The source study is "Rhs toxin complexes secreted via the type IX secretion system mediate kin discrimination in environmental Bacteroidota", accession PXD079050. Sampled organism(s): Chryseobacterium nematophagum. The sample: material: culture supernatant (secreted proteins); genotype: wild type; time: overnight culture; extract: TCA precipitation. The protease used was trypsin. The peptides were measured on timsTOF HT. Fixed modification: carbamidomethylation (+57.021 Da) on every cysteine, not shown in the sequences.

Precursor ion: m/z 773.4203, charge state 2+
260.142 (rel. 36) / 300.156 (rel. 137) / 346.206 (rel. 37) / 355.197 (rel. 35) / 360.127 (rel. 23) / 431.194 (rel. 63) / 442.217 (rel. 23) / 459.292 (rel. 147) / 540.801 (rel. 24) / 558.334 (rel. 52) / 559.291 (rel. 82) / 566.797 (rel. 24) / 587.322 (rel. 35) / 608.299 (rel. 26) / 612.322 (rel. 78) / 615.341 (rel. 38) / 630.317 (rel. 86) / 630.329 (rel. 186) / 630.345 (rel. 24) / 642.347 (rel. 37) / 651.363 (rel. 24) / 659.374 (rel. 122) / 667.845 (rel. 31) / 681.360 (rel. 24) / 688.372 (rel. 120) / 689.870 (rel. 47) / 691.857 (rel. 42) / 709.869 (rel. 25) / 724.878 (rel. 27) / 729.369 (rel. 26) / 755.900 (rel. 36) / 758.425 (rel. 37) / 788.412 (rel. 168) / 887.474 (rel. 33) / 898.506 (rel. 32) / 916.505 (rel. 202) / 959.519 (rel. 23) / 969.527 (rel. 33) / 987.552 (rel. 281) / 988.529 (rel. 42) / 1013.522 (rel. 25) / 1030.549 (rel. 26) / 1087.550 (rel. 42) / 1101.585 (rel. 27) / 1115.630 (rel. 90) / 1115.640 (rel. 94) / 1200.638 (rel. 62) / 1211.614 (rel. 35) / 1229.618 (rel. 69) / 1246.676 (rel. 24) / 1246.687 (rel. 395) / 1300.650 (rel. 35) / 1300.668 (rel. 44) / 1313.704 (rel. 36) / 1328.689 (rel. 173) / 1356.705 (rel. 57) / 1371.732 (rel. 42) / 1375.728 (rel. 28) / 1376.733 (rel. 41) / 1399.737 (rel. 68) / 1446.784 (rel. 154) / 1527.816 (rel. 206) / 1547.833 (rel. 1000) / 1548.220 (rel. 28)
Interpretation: VAEMKAKEAELQAK 99%
Formula: C66H116N18O22S
Calculated monoisotopic mass: 1544.8232 Da
Matched intensity: 57%
Bond coverage: 12 of 13
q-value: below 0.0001
Neutral mass: 1544.826 Da
Order taken from the database: A9-E10
Fragment matches:
260.142 (rel. 36) (int MK) / 300.156 (rel. 137) (b3) / 346.206 (rel. 37) (y3) / 355.197 (rel. 35) (?) / 360.127 (rel. 23) (?) / 431.194 (rel. 63) (b4) / 442.217 (rel. 23) (?) / 459.292 (rel. 147) (y4) / 540.801 (rel. 24) (?) / 558.334 (rel. 52) (y10^2) / 559.291 (rel. 82) (b5) / 566.797 (rel. 24) (?) / 587.322 (rel. 35) (?) / 608.299 (rel. 26) (?) / 612.322 (rel. 78) (b6-18) / 615.341 (rel. 38) (y11-17^2) / 630.317 (rel. 86) (?) / 630.329 (rel. 186) (b6) / 630.345 (rel. 24) (?) / 642.347 (rel. 37) (y6-17) / 651.363 (rel. 24) (?) / 659.374 (rel. 122) (y6) / 667.845 (rel. 31) (?) / 681.360 (rel. 24) (?) / 688.372 (rel. 120) (y12^2) / 689.870 (rel. 47) (?) / 691.857 (rel. 42) (b13-17^2) / 709.869 (rel. 25) (?) / 724.878 (rel. 27) (?) / 729.369 (rel. 26) (?) / 755.900 (rel. 36) (?) / 758.425 (rel. 37) (b7) / 788.412 (rel. 168) (y7) / 887.474 (rel. 33) (b8) / 898.506 (rel. 32) (y8-18) / 916.505 (rel. 202) (y8) / 959.519 (rel. 23) (?) / 969.527 (rel. 33) (y9-18) / 987.552 (rel. 281) (y9) / 988.529 (rel. 42) (?) / 1013.522 (rel. 25) (?) / 1030.549 (rel. 26) (?) / 1087.550 (rel. 42) (b10) / 1101.585 (rel. 27) (?) / 1115.630 (rel. 90) (?) / 1115.640 (rel. 94) (y10) / 1200.638 (rel. 62) (b11) / 1211.614 (rel. 35) (?) / 1229.618 (rel. 69) (?) / 1246.676 (rel. 24) (?) / 1246.687 (rel. 395) (y11) / 1300.650 (rel. 35) (?) / 1300.668 (rel. 44) (?) / 1313.704 (rel. 36) (?) / 1328.689 (rel. 173) (b12) / 1356.705 (rel. 57) (?) / 1371.732 (rel. 42) (a13) / 1375.728 (rel. 28) (y12) / 1376.733 (rel. 41) (y12+i) / 1399.737 (rel. 68) (b13) / 1446.784 (rel. 154) (y13) / 1527.816 (rel. 206) (?) / 1547.833 (rel. 1000) (?) / 1548.220 (rel. 28) (?)